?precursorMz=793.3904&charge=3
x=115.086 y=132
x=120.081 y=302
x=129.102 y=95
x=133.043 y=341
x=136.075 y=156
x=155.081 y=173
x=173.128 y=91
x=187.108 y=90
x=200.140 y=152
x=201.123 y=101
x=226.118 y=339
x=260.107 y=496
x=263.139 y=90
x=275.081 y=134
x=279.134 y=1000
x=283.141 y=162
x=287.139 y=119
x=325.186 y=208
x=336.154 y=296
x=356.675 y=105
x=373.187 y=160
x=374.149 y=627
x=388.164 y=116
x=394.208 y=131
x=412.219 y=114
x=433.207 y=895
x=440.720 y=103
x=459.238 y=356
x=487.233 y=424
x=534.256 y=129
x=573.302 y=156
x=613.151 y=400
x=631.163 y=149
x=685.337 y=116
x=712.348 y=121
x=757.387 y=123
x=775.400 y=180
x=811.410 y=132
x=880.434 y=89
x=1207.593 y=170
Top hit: VC[Carbamidomethyl]NIPQVSIC[Carbamidomethyl]PFQK[Lactyl]TTPGPY - 0.70
Peak annotations:
immonium F 120.081
immonium C(cam) 133.043
immonium Y 136.075
internal PG 155.081
internal SI-CO 173.128
internal VS 187.108
internal SI 201.123
internal PQ 226.118
b2 260.107
internal C[Carbamidomethyl]N 275.081
y2 279.134
internal NIP 325.186
y3 336.154
internal PFQ 373.187
b3 374.149
internal C[Carbamidomethyl]NI 388.164
internal PQVS 412.219
y4 433.207
a4 459.238
b4 487.233
y5 534.256
internal PFQK[Lactyl] 573.302
internal PQVSIC[Carbamidomethyl] 685.337
b6 712.348
internal PFQK[Lactyl]TT 775.400
b7 811.410
b8-H2O 880.434
y10 1207.593

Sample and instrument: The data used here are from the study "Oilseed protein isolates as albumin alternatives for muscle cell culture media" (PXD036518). Sample details: organism: Brassica napus; material: rapeseed protein isolate; extract: alkaline extraction, acid precipitation, soluble at pH 7.2, ultrafiltration 3 kDa. Proteolytic enzyme: trypsin. For these measurements the instrument was Orbitrap Exploris 480 and fragmentation was done by HCD.